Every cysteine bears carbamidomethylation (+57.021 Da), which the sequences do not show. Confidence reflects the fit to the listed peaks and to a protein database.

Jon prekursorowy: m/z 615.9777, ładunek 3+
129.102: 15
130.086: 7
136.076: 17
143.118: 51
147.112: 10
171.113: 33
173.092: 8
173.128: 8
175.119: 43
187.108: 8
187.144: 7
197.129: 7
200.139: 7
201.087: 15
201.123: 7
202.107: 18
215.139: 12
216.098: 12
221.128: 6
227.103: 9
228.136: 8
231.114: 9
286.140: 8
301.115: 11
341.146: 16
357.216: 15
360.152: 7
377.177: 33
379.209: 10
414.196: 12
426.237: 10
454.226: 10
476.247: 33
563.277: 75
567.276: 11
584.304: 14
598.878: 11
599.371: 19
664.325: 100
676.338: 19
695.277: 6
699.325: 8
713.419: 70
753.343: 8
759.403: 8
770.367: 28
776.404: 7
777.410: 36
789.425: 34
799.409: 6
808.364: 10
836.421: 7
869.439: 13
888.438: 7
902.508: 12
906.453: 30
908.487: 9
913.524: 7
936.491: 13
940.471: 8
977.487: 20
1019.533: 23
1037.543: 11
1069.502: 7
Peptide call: AVADNLADVAELTSVSDR, almost certain, 99%
PTMs: none
Theoretical neutral mass: 1844.9116 Da
Explained intensity: 59%
Backbone bonds with an ion: 11 of 17
From protein: ferredoxin--NADP(+) reductase (Esi_0112_0005, D8LCX8)
Species: Ectocarpus siliculosus
Observed mass: 1844.911 Da
Peptide ends: one end was not made by the enzyme
Peak identities:
y6: 664.325
y5: 563.277
a2: 143.118
y1: 175.119
y7: 777.410
y4: 476.247
b2: 171.113
y3: 377.177
y8: 906.453
b8: 770.367
y9: 977.487
internal AE: 201.087
b6: 584.304
b9: 869.439
internal ADNL: 414.196
internal LT: 215.139
internal ADN: 301.115
b6-NH3: 567.276
y7-H2O: 759.403
internal NL: 228.136
internal VAD: 286.140
b10: 940.471
b8-NH3: 753.343
internal SV: 187.108
internal AE-CO: 173.092
internal LT-H2O: 197.129
y8-H2O: 888.438
y3-NH3: 360.152
internal NL-CO: 200.139
internal LT-CO: 187.144

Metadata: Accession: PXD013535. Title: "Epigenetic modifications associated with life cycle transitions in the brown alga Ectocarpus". Organism of origin: Ectocarpus siliculosus. Conditions of this sample: strain: Ec32; material: histones from isolated nuclei; extract: acid-extracted histones, SDS-PAGE gel band, protease digest. Digestion protease: trypsin. Fragmentation was carried out by HCD, with Q Exactive HF-X as the instrument.